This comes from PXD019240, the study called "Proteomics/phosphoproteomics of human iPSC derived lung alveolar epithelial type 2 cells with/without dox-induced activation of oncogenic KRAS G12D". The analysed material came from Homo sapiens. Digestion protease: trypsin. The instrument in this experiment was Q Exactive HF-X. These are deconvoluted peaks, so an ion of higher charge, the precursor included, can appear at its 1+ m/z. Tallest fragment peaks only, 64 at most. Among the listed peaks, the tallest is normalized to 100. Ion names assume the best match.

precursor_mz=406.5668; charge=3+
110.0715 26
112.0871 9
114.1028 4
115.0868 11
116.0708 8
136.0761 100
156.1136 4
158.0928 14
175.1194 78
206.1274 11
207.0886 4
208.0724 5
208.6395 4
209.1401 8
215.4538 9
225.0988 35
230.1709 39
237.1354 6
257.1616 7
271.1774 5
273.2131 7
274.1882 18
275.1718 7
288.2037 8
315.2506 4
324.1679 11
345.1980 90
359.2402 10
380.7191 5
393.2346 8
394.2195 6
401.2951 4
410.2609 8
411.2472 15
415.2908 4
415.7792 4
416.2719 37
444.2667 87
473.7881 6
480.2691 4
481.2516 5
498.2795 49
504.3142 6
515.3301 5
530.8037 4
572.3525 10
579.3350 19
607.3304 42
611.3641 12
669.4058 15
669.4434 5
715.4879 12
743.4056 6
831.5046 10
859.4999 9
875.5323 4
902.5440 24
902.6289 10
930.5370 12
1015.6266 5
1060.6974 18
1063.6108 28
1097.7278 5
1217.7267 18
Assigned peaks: 175.1194: y1 +R | 274.1882: y2 +V | 411.2472: y3 +H | 206.1274: y3++ | 498.2795: y4 +S | 611.3641: y5 +I | 345.1980: b1 +[TMT6plex]-D | 444.2667: b2 +V | 607.3304: b3 +Y | 158.0928: y1-NH3 | 257.1616: y2-NH3 | 393.2346: y3-H2O | 394.2195: y3-NH3 | 480.2691: y4-H2O | 481.2516: y4-NH3 | 416.2719: a2 | 579.3350: a3 | 207.0886: internal SH-H2O | 209.1401: internal HV-CO | 225.0988: internal SH | 237.1354: internal HV | 324.1679: internal SHV | 110.0715: Imm-H | 112.0871: Imm-R-NH3 | 136.0761: Imm-Y | 230.1709: intact tag
ID: [TMT6plex]-DVYISHVR [almost certain, 99%]
Modifications: a TMT 6/10/11-plex tag on the N-terminus
Calculated monoisotopic mass: 1216.6767 Da
Backbone bonds with an ion: 7 of 7
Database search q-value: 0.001
Protein match: Zinc finger protein 532 (ZNF532, Q9HCE3)
Residues: 1038-1045
Organism: Homo sapiens
Order taken from the database: none